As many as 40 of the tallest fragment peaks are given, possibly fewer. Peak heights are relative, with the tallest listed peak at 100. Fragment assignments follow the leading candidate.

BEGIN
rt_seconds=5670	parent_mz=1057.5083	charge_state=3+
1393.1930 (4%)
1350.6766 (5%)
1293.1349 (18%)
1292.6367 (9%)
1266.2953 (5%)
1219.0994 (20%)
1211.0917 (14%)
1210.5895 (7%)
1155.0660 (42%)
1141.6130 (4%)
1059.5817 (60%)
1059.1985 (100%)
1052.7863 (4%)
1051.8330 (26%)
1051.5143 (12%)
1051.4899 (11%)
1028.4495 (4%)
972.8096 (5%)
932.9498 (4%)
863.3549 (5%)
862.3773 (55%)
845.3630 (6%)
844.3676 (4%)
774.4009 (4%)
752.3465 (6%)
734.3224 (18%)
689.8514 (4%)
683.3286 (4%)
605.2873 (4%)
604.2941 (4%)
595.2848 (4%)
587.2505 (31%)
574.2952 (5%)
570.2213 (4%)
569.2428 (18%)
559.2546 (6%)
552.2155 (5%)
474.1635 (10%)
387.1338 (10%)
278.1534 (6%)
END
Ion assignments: 278.1534 -> y2 | 387.1338 -> b3 | 474.1635 -> b4 | 559.2546 -> a5 | 569.2428 -> b5-H2O | 587.2505 -> b5 | 595.2848 -> y10-H2O++ | 604.2941 -> y10++ | 734.3224 -> b6 | 774.4009 -> y14++ | 844.3676 -> b7-H2O | 862.3773 -> b7 | 932.9498 -> y17++ | 1028.4495 -> b9-H2O | 1051.8330 -> parent-NH3+++ | 1155.0660 -> y21++ | 1210.5895 -> y22-NH3++ | 1211.0917 -> y22-NH3++ isotope | 1219.0994 -> y22++ | 1292.6367 -> y23++ | 1293.1349 -> y23++ isotope
Best hit: C[+57.0215]PESLFQPSFLGMEVAGIHETTFNSIMK
Assignment confidence: 0.90
Theoretical neutral mass: 3169.4923 Da | Precursor mass error: +3.4 ppm | Matched intensity: 55% | Measured neutral mass: 3169.503 Da

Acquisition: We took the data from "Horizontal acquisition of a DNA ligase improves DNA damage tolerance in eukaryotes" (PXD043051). The analysed material came from Adineta vaga. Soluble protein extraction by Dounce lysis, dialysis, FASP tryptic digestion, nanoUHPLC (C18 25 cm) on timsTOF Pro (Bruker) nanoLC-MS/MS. Sample details: material: whole animal soluble protein extract. Enzyme: trypsin. Data acquired on timsTOF Pro.